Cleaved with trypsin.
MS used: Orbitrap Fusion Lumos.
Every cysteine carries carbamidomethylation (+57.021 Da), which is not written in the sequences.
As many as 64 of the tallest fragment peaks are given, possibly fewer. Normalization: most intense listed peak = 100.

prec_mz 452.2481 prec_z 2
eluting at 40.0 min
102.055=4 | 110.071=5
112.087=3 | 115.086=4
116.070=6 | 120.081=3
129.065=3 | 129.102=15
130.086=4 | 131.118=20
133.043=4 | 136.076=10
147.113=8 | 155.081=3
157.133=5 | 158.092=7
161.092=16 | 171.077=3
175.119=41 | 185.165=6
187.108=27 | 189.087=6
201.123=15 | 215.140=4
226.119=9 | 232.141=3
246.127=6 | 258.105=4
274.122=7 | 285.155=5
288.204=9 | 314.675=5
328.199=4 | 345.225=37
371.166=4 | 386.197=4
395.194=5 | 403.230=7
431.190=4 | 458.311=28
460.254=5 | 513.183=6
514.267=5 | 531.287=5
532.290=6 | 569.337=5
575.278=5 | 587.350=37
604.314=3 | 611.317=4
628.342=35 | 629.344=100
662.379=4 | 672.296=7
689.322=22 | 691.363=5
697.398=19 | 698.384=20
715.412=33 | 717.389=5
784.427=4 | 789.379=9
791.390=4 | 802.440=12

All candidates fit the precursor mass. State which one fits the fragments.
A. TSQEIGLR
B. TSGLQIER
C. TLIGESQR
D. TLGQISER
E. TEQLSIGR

Option A. Compare the matched b and y ions: 8 for A, 4 for B, 3 for C, 3 for D and 4 for E.

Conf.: near certain
Fragment matches: {"175.119": "y1", "288.204": "y2", "345.225": "y3", "458.311": "y4", "587.350": "y5", "715.412": "y6", "802.440": "y7", "189.087": "b2", "158.092": "y1-17", "328.199": "y3-17", "569.337": "y5-18", "697.398": "y6-18", "698.384": "y6-17", "784.427": "y7-18", "171.077": "b2-18", "161.092": "a2", "102.055": "imm(E)", "112.087": "imm(R-17)"}